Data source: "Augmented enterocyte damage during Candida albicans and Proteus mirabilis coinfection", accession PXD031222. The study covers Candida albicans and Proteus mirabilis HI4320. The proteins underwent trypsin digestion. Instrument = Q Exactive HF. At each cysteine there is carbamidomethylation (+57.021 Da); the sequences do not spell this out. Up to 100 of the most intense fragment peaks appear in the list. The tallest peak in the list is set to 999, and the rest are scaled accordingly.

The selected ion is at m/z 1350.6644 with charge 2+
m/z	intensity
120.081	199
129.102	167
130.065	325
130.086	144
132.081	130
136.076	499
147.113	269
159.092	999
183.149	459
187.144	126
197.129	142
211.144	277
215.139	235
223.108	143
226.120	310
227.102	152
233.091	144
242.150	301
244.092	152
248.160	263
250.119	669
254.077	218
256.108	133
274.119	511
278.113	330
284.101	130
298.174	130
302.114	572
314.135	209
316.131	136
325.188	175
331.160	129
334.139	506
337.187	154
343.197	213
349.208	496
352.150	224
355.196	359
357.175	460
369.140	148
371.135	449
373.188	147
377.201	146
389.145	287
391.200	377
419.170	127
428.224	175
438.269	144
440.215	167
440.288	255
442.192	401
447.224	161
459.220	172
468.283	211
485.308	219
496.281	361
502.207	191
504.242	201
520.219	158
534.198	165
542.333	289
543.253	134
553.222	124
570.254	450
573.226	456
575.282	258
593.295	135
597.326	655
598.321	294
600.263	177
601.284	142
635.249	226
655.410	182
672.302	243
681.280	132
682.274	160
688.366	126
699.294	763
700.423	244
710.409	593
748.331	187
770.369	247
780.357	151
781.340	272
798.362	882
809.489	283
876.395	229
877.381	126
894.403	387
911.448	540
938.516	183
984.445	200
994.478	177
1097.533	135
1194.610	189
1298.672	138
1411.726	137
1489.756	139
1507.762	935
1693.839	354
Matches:
1) DWSYTLGALWPTDQQEVITFTTK | secure, 99%
Modifications: none
Calculated monoisotopic mass: 2699.3119 Da
Mass error: +0.9 ppm
Share of listed intensity explained: 48%
Backbone bonds with an ion: 13 of 22
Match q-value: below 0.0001
Protein: Phage protein (PMI3474, B4F2P1)
Protein positions: 23-45
Species: Proteus mirabilis
Stretches of unproven order: D1-W2, Y4-A8, P11-Q15
Peak assignments: 120.081 imm. F, 129.102 y1-H2O, 130.086 y1-NH3, 136.076 imm. Y, 147.113 y1, 159.092 imm. W, 242.150 int. LGA, 248.160 y2, 274.119 a2, 284.101 b2-H2O, 302.114 b2, 314.135 int. PTD, 334.139 int. SYT-H2O, 343.197 int. TLGA, 349.208 y3, 352.150 int. SYT, 357.175 int. QEV, 371.135 b3-H2O, 389.145 b3, 442.192 int. PTDQ, 496.281 y4, 534.198 b4-H2O, 570.254 int. PTDQQ, 597.326 y5, 635.249 b5-H2O, 699.294 int. PTDQQE, 710.409 y6, 748.331 b6-H2O, 809.489 y7, 876.395 b8-H2O, 894.403 b8, 938.516 y8, 1489.756 y13-H2O, 1507.762 y13, 1693.839 y14